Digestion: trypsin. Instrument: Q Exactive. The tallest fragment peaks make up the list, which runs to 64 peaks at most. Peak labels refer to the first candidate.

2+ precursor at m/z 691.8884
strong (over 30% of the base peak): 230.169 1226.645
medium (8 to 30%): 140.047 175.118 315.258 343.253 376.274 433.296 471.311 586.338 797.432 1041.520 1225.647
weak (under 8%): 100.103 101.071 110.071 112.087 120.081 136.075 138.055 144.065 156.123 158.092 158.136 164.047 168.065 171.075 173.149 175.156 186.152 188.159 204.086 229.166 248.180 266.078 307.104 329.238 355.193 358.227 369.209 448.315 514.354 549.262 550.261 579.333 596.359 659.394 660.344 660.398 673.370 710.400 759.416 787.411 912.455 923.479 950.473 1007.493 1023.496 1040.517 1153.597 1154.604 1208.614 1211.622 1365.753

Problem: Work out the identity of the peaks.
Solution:
mz,ion
101.071,imm. Q
136.075,imm. Y
230.169,cleaved tag
315.258,a1
343.253,b1
376.274,y1
433.296,y2
471.311,b2
579.333,y3-NH3
586.338,b3
596.359,y3
673.370,b4
710.400,y4
759.416,a5
787.411,b5
797.432,y5
912.455,y6
950.473,b6
1007.493,b7
1023.496,y7-NH3
1040.517,y7

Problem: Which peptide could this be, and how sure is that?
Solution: (tmt)-LQDSNYGK(tmt) (prob. 0.99)

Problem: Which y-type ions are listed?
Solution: y1, y2, y3, y4, y5, y6 and y7.

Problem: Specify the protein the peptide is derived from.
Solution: folate gamma-glutamyl hydrolase (NEMVEDRAFT_v1g238967, A7RKP9), residues 81 to 88.

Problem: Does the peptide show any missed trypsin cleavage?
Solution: The peptide contains none.

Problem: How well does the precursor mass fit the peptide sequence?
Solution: The calculated m/z comes out at 691.8876, for an error of +1.1 ppm.